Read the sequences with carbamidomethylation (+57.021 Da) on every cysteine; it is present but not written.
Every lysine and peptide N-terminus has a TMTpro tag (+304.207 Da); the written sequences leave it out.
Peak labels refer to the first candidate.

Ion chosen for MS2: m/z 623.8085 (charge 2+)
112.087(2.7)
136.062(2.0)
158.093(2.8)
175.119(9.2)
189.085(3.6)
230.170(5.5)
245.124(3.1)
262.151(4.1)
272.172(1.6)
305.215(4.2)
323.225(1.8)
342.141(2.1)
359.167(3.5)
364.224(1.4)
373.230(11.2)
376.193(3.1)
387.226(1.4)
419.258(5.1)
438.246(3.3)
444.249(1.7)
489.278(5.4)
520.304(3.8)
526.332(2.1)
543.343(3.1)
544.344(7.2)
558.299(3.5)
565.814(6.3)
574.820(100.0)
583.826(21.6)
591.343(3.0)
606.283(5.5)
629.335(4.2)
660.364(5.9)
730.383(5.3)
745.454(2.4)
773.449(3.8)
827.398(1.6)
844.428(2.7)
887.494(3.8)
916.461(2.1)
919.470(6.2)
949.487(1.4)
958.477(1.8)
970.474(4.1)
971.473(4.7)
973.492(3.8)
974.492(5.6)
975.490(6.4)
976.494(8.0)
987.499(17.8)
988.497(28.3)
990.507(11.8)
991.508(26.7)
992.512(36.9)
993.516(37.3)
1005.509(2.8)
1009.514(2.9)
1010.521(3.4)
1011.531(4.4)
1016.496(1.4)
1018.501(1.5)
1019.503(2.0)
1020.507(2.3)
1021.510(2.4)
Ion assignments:
175.119  y1
262.151  y2
376.193  y3
489.278  y4
419.258  b1
520.304  b2
591.343  b3
158.093  y1-NH3
245.124  y2-NH3
359.167  y3-NH3
558.299  y5-H3PO4
629.335  y6-H3PO4
730.383  y7-H3PO4
660.364  b4-H3PO4
773.449  b5-H3PO4
887.494  b6-H3PO4
574.820  prec-H3PO4++
112.087  imm. R-NH3
305.215  whole tag
Candidate: NTAS[Phospho]LNSR [99%]
Modified residues: phosphorylation on S4
Formula: C41[13C]7H85N14[15N]2O20P
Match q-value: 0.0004
From protein: Krev interaction trapped protein 1 (KRIT1, O00522)
Residues: 19-26
Protein's organism: Homo sapiens
Observed mass: 1245.602 Da

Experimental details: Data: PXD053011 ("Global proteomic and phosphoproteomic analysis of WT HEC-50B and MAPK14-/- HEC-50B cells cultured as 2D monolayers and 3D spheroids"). In terms of species, the sample is from Homo sapiens. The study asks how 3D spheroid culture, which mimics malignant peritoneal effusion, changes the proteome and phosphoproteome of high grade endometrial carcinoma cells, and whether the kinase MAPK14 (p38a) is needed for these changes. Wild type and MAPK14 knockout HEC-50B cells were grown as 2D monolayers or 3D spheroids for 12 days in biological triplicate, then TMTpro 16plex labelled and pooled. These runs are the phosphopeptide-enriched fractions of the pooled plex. Recorded for this sample: strain: HEC-50B; material: cells; time: 12 days culture; extract: phosphopeptides (Fe-NTA enrichment); mixed conditions: wild type and MAPK14 knockout, 2D monolayer and 3D spheroid; fraction: 1. For digestion, trypsin was used. Instrument: Orbitrap Exploris 480; fragmentation: HCD.